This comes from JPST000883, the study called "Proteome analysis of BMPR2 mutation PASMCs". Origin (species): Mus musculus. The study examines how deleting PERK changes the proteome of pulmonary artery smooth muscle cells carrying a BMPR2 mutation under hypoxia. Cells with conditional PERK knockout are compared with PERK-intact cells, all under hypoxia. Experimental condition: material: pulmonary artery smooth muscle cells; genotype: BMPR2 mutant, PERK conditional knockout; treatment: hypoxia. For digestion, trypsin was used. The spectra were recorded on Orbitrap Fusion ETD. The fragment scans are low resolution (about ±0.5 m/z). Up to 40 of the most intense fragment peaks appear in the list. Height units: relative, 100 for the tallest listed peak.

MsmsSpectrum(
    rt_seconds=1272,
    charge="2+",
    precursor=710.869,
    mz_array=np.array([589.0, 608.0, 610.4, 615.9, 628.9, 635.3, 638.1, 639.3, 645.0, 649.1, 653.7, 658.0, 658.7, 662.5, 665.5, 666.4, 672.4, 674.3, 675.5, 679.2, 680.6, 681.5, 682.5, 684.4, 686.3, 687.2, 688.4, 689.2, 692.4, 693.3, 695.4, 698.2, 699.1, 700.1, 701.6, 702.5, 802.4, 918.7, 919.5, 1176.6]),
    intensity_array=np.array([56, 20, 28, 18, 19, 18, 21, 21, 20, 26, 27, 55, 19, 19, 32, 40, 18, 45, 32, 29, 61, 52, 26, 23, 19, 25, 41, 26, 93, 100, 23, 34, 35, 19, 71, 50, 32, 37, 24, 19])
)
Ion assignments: {"674.3": "y5", "802.4": "y6", "1176.6": "y9", "589.0": "y9^2+", "701.6": "precursor-H2O^2+"}
Putative peptide: MIMQDKLEKER
P(correct): 90%
Chemical formula: C59H105N17O19S2 | Monoisotopic mass: 1419.7214 Da | Share of listed intensity explained: 16% | Cleavages seen: 3 of 10